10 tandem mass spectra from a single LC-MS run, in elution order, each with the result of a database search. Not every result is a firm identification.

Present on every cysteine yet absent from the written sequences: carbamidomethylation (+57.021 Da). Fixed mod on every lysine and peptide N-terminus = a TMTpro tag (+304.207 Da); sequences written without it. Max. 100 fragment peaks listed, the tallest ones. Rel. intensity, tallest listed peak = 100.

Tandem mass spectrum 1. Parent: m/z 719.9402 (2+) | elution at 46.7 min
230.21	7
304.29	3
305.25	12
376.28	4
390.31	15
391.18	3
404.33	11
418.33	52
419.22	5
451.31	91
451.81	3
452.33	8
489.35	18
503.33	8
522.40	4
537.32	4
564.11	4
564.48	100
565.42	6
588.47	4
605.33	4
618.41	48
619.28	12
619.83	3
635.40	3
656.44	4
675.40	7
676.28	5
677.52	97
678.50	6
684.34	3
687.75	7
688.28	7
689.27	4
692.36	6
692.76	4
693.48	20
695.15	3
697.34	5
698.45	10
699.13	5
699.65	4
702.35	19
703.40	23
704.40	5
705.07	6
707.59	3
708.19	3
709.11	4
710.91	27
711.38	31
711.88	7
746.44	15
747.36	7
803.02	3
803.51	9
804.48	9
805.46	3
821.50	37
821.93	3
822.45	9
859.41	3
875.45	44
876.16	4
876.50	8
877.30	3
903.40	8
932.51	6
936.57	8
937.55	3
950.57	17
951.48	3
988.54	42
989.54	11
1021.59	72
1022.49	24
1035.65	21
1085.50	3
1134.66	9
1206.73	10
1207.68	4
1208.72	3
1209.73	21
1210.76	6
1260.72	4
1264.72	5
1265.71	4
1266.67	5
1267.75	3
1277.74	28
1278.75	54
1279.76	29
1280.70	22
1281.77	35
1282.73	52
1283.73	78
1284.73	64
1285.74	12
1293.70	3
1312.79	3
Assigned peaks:
564.48  y2+
451.31  y1+
1021.59  y6+
418.33  b1+
618.41  b3+
875.45  b5+
988.54  b6+
821.50  y4+
710.91  parent-H2O++
1022.49  y6+ 13C
693.48  y3+
489.35  b2+
950.57  y5+
746.44  b4+
390.31  a1+
619.28  b3+ 13C
989.54  b6+ 13C
803.51  y4-H2O+
747.36  b4+ 13C
675.40  y3-H2O+
565.42  y2+ 13C
932.51  y5-H2O+
419.22  b1+ 13C
951.48  y5+ 13C
Peptide: IAEQELK, probable, 90%

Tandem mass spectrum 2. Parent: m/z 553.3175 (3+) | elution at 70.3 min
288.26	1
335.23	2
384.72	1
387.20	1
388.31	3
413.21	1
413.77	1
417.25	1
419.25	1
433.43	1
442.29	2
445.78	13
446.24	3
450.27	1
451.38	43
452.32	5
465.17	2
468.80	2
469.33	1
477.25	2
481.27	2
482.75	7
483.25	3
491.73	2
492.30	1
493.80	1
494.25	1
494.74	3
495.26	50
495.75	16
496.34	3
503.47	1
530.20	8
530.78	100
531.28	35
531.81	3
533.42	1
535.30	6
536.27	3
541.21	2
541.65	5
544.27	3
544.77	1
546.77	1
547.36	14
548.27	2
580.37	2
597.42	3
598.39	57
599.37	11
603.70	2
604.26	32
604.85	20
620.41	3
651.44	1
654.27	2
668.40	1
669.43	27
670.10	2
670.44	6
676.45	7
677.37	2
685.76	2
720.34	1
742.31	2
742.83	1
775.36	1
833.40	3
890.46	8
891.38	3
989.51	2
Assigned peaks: no assignments
Peptide: no reliable match

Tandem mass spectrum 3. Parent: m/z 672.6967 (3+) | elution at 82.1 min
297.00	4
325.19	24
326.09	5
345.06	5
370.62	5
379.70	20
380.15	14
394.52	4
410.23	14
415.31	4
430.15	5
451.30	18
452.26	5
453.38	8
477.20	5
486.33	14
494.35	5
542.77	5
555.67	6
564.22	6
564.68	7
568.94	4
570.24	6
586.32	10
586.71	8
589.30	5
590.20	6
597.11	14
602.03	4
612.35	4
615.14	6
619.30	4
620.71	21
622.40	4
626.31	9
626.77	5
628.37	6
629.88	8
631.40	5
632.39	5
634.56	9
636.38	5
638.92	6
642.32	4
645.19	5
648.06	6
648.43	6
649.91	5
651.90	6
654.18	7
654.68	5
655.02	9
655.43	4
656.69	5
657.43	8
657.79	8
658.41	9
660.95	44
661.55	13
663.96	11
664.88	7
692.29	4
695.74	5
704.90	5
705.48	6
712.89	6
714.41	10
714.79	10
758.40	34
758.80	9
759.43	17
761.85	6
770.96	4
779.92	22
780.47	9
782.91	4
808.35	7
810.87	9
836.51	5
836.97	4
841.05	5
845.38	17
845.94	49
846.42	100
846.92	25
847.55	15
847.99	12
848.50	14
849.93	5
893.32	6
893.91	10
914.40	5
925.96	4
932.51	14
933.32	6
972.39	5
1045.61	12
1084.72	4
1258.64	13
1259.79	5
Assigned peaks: no assignments
Peptide: unknown

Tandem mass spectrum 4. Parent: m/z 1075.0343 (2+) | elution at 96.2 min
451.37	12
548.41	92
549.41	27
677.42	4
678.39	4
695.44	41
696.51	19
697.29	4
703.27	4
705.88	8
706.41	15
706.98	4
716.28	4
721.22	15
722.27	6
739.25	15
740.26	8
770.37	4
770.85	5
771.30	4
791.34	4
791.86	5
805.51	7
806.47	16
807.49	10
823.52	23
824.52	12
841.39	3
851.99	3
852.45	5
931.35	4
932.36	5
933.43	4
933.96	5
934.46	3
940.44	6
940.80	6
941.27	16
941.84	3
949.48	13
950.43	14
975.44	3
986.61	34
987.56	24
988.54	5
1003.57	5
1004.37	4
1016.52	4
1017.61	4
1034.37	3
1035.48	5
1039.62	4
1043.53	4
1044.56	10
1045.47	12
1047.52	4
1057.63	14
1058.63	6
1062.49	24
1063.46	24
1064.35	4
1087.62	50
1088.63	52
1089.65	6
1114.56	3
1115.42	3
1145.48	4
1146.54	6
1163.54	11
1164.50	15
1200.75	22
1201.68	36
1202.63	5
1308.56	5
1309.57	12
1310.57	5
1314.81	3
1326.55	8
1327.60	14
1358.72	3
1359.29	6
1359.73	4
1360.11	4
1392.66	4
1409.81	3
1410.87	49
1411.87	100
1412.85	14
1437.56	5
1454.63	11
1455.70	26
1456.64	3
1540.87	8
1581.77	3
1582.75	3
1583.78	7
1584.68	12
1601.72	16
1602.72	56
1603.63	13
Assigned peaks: no assignments
Peptide: unknown

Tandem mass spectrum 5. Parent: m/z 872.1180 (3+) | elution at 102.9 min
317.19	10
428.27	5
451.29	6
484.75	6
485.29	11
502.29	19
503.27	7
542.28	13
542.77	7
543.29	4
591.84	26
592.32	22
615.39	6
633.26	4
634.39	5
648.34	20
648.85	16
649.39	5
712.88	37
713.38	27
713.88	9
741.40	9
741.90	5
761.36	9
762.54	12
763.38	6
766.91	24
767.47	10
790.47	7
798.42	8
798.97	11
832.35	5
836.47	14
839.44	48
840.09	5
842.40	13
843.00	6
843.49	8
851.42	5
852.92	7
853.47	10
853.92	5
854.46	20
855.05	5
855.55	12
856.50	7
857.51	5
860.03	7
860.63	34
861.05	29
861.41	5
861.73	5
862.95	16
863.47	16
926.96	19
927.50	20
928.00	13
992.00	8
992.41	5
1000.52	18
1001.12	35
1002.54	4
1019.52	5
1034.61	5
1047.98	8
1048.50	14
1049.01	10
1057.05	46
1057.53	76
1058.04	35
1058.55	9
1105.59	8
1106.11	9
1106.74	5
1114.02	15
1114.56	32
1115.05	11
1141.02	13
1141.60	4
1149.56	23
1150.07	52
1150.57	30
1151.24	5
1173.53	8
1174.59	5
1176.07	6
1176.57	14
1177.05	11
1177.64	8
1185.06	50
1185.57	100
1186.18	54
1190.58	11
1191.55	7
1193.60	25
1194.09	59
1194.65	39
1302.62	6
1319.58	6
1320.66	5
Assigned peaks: no assignments
Peptide: unknown

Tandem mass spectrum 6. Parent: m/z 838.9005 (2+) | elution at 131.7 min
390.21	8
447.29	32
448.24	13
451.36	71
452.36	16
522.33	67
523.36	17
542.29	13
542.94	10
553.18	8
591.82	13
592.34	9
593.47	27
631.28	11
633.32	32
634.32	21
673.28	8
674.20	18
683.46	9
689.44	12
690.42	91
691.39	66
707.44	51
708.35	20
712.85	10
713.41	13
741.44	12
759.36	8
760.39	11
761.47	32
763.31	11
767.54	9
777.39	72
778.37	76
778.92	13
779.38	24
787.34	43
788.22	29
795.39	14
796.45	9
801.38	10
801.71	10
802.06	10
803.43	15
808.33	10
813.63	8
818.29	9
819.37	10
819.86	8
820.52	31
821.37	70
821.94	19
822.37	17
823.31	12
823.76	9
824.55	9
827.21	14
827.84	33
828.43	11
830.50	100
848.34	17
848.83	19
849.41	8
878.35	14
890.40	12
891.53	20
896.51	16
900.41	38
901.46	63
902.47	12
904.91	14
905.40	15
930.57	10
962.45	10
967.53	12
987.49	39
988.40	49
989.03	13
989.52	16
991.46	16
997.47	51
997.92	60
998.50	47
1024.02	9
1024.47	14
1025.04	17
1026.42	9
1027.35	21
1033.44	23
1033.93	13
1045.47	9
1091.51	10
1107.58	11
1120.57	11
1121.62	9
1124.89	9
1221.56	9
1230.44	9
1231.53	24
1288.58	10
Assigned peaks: no assignments
Peptide: no peptide assigned

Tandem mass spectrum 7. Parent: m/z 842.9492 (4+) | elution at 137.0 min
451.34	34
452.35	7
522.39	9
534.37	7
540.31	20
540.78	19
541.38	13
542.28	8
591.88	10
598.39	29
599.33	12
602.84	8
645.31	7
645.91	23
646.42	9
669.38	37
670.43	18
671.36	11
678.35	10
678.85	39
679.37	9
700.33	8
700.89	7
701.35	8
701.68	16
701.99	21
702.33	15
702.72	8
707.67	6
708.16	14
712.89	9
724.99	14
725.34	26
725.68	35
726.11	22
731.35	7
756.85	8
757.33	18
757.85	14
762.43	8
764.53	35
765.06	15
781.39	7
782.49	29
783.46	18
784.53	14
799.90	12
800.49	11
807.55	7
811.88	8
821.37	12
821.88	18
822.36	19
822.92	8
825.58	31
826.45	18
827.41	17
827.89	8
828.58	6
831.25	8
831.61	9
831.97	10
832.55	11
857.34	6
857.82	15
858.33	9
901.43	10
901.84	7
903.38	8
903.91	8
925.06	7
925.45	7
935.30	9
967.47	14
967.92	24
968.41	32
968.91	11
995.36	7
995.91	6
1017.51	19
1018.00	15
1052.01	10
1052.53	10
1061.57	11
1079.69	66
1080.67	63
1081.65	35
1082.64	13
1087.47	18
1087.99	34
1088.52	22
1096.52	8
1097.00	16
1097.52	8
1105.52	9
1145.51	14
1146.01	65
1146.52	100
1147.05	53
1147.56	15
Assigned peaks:
1079.69  y7+
1146.01  b18++
669.38  y3+
764.53  y4-H2O+
451.34  y1+
782.49  y4+
598.39  y2+
670.43  y3+ 13C
783.46  y4+ 13C
967.47  b14++
821.37  b12++
599.33  y2+ 13C
700.33  b10++
452.35  y1+ 13C
Peptide: VDIDDHTDLAIEYEVSAVPTVLAM(ox)K, probable, 90%

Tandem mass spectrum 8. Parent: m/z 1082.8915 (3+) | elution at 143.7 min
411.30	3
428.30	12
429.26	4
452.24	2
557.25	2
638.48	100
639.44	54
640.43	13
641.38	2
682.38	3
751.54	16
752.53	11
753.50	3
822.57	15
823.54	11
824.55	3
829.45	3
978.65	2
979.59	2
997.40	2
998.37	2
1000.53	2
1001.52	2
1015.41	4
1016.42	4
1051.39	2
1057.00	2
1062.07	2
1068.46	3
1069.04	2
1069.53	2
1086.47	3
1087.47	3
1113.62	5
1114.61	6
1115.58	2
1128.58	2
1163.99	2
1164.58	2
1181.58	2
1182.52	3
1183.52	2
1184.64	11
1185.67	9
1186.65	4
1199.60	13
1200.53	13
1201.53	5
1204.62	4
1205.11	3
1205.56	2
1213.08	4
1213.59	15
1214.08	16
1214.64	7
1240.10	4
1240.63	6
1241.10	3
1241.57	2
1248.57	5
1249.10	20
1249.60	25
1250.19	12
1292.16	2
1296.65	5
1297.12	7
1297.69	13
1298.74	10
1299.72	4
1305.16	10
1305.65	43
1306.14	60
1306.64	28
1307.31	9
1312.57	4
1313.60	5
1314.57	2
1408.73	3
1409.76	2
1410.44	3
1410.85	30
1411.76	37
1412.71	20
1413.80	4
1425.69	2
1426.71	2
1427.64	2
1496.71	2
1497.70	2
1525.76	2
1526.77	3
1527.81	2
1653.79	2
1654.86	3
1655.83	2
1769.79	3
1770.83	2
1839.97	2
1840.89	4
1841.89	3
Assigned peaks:
638.48  y6+
639.44  y6+ 13C
1410.85  b10+
751.54  y7+
822.57  y8+
1297.69  b9+
428.30  y4+
1184.64  b8+
1305.16  b22++
1298.74  b9+ 13C
1185.67  b8+ 13C
1113.62  b7+
1248.57  b21++
1213.08  b20++
429.26  y4+ 13C
829.45  b4+
411.30  y4-NH3+
682.38  b3+
1410.44  b24++
1000.53  b6+
1653.79  b12+
1839.97  b14+
1525.76  b11+
978.65  y10+
452.24  b1+
1001.52  b6+ 13C
Peptide: M(ox)TEFGNLALIDQDAGQEDGVAIPLPGVR, confident, 99%

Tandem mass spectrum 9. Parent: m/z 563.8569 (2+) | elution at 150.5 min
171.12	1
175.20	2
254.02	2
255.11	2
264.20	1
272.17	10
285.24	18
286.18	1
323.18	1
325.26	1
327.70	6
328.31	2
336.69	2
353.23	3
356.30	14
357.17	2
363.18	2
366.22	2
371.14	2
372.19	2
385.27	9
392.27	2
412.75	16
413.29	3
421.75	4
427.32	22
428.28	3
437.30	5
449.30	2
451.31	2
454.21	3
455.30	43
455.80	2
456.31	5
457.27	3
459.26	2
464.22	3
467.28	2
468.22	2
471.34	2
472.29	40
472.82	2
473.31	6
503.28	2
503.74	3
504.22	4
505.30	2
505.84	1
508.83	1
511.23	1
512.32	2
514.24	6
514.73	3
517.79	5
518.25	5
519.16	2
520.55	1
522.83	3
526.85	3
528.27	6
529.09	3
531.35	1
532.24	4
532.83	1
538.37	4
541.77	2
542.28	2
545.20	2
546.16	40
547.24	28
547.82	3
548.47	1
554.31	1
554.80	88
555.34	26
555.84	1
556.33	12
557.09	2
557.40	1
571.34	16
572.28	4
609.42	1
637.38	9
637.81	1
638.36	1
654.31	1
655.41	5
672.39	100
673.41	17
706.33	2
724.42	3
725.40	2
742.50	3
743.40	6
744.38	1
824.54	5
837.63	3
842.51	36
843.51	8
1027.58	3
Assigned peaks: no assignments
Peptide: no confident match

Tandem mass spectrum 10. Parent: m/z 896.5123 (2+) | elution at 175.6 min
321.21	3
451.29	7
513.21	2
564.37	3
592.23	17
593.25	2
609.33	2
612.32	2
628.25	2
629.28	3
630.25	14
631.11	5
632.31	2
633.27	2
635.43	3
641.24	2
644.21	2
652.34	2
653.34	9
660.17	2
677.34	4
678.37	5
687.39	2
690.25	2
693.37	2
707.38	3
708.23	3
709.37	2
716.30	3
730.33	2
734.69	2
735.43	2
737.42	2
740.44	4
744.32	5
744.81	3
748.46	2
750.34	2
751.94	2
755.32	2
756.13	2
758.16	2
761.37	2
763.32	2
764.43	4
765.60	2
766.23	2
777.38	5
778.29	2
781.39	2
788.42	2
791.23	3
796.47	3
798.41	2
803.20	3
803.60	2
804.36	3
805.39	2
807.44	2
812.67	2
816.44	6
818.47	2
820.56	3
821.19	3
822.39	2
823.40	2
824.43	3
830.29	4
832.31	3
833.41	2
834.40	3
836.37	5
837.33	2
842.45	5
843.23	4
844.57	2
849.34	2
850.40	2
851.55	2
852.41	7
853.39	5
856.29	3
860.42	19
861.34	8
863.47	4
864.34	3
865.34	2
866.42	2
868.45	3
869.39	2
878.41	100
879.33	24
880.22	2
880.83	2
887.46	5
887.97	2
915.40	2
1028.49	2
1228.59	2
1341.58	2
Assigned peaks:
451.29  y1+
678.37  y4+
764.43  b5+
635.43  b4+
1341.58  b11+
765.60  b5+ 13C
Peptide: ATSAEHVNGGLK, possible, 50%

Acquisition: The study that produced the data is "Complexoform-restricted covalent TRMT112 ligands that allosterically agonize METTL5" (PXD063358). The sample is from Homo sapiens. Chemical proteomic (activity-based protein profiling) study of bicyclopyrrolidine acrylamide stereoprobes to find proteins they engage stereoselectively in human cancer cells, leading to a TRMT112 ligand that acts only in the METTL5 complex. These runs are fractions of one TMT multiplex from protein-directed ABPP in Ramos cells pretreated with non-alkyne competitors or DMSO and then with stereomatched alkyne probes. Recorded for this sample: strain: Ramos; material: cells; extract: streptavidin enrichment of probe-labelled proteins (protein-directed ABPP); method: TMT multiplex, MS3, Orbitrap; multiplexed conditions: DMSO or competitors FWG-1A, FWG-1B, FWG-2A, FWG-2B (50 µM, 3 h) followed by alkyne probes FWG-3A, FWG-3B, FWG-4A, FWG-4B (10 µM, 1 h); fraction: 06. Digested with trypsin. For these spectra the fragmentation method was CID. Fragment masses are of low resolution, good to about 0.5 m/z.